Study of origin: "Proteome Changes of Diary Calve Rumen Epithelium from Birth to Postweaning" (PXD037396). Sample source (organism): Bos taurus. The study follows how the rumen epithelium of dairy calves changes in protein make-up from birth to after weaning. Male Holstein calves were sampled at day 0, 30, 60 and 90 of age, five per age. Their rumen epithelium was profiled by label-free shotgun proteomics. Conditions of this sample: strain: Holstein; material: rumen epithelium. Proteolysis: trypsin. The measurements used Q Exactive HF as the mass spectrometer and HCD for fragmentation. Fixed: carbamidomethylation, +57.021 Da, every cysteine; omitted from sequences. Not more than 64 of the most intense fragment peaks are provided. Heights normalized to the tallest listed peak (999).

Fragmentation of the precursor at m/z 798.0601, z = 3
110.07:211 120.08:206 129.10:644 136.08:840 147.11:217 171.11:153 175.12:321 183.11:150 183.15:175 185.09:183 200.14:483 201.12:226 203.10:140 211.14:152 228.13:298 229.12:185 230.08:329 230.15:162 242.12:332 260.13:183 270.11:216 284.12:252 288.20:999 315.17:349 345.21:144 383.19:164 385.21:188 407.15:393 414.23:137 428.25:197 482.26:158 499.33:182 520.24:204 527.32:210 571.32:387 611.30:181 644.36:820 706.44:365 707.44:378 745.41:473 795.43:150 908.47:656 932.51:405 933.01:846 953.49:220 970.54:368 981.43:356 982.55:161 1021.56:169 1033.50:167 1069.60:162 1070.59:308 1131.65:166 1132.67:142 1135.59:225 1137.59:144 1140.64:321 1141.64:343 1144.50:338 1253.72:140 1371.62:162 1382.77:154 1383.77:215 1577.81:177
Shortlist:
- TKFSEDCLYLNIYTPADLTK (prob. 90%)
Modified residues: only the fixed ones | Calculated monoisotopic mass: 2391.1668 Da | Share of listed intensity explained: 30% | From protein: Carboxylic ester hydrolase (BREH1, F6RL89) | Residues: 111-130 | Species: Bos taurus | Neutral mass: 2391.158 Da
Annotation:
120.08 F immonium
129.10 y1-H2O
136.08 Y immonium
147.11 y1
230.15 b2
284.12 internal PAD
644.36 y6
745.41 y7
908.47 y8
981.43 b8
1021.56 y9
1135.59 y10
1144.50 b9
1371.62 b11